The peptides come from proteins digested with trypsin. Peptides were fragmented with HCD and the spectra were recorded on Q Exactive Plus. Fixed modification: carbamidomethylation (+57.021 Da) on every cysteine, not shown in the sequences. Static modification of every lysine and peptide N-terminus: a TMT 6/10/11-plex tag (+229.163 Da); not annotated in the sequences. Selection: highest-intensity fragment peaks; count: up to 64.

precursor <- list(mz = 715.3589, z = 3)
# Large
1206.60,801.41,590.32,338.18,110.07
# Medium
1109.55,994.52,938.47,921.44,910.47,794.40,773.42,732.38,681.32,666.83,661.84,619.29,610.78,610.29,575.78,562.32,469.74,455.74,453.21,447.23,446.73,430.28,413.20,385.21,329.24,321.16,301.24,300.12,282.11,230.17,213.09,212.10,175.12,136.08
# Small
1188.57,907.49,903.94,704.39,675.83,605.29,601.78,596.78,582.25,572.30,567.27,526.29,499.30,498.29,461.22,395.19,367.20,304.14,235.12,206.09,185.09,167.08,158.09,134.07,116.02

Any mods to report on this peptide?
No modification to report.

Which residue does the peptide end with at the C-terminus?
That is arginine (R).

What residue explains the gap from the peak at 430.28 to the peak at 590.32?
Taking the difference yields 160.04, in agreement with cysteine (C) with carbamidomethylation, residue mass 160.03.

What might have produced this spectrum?
VTCPNHPDSILVEDYR
Reliability: 0.99
Runners-up: none

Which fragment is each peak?
110.07 (Imm-H) | 136.08 (Imm-Y) | 158.09 (y1-NH3) | 175.12 (y1) | 185.09 (internal-PD-CO) | 212.10 (internal-PN) | 213.09 (internal-PD) | 230.17 (tag ion) | 235.12 (internal-HP) | 282.11 (internal-PDS-H2O) | 300.12 (internal-PDS) | 301.24 (a1) | 321.16 (y2-NH3) | 329.24 (b1) | 338.18 (y2) | 413.20 (internal-PDSI) | 430.28 (b2) | 453.21 (y3) | 461.22 (b6-NH3++) | 469.74 (b6++) | 526.29 (internal-PDSIL) | 562.32 (a3) | 567.27 (b8-NH3++) | 572.30 (b3-H2O) | 575.78 (b8++) | 582.25 (y4) | 590.32 (b3) | 610.29 (b9-H2O++) | 610.78 (b9-NH3++) | 619.29 (b9++) | 666.83 (b10-H2O++) | 675.83 (b10++) | 681.32 (y5) | 732.38 (b11++) | 773.42 (a5) | 794.40 (y6) | 801.41 (b5) | 903.94 (b14++) | 907.49 (y7) | 910.47 (a6) | 921.44 (b6-NH3) | 938.47 (b6) | 994.52 (y8) | 1109.55 (y9) | 1206.60 (y10)

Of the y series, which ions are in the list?
y1, y2, y3, y4, y5, y6, y7, y8, y9 and y10.

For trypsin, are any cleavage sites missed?
None.

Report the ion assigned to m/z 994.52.
The ion y8 accounts for m/z 994.52: the last 8 residues (SILVEDYR), charge 1+.

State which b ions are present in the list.
b1, b2, b3, b5, b6, b8, b9, b10, b11 and b14.